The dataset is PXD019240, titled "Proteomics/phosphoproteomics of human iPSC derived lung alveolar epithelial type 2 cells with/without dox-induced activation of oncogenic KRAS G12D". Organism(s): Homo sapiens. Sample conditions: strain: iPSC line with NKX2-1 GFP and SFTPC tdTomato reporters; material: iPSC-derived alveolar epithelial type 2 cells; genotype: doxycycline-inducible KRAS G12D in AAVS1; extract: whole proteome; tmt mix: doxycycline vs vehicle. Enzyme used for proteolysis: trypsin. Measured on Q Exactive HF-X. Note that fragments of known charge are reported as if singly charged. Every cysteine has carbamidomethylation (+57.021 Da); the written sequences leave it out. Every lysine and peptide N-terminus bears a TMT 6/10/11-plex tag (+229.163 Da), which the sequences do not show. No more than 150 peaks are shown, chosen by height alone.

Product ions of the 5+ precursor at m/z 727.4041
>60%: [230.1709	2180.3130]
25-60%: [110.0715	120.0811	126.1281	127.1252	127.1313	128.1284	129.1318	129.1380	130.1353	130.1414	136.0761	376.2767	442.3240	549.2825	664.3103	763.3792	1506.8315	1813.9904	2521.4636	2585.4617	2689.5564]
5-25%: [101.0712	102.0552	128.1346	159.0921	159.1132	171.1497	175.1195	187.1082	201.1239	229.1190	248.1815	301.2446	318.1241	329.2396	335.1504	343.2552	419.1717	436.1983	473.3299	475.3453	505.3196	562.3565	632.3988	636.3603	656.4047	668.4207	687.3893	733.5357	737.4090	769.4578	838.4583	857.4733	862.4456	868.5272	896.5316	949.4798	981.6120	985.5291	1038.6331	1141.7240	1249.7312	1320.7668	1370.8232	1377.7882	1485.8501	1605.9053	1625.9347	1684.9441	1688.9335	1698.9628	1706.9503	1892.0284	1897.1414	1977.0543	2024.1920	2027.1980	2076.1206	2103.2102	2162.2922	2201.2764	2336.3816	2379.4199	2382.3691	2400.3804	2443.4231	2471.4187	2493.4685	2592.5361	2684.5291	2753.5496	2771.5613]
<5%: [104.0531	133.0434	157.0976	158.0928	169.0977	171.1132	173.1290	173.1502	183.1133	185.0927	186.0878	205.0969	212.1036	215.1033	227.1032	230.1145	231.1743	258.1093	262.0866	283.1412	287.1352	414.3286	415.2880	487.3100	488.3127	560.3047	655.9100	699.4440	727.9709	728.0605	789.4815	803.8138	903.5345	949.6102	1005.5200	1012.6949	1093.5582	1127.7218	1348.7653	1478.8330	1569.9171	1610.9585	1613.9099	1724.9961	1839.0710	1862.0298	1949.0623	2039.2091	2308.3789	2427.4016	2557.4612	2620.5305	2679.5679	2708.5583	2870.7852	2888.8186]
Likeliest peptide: VIPELN[Deamidated]GKLTGM[Oxidation]AFRVPTANVSVVDLTCR (good)
Bonds covered: 17 of 28; Protein match: Glyceraldehyde-3-phosphate dehydrogenase (GAPDH, P04406); Taxon: Homo sapiens; Residues whose order the peaks leave open: P3-E4, L5-N6, G7-K8, L9-R15, V16-T18
Assigned peaks:
102.0552: E immonium
104.0531: M immonium
120.0811: F immonium
126.1281: tag reporter
127.1252: tag reporter
127.1313: tag reporter
128.1284: tag reporter
128.1346: tag reporter
129.1318: tag reporter
129.1380: tag reporter
130.1353: tag reporter
130.1414: tag reporter
133.0434: C(cam) immonium
158.0928: y1-17
175.1195: y1
230.1709: whole tag
231.1743: whole tag 13C
287.1352: TAN internal
301.2446: a1
318.1241: y2-17
329.2396: b1
335.1504: y2
414.3286: a2
419.1717: y3-17
436.1983: y3
442.3240: b2
549.2825: y4
655.9100: b8(2+)
664.3103: y5
668.4207: b4
763.3792: y6
862.4456: y7
868.5272: a6
896.5316: b6
949.4798: y8
2039.2091: b15-64
2103.2102: b15
2336.3816: b18-64
2382.3691: b18-18
2400.3804: b18
2443.4231: a19
2471.4187: b19
2521.4636: b20-64
2557.4612: a20
2585.4617: b20
2620.5305: b21-64
2684.5291: b21
2753.5496: b22-18
2771.5613: b22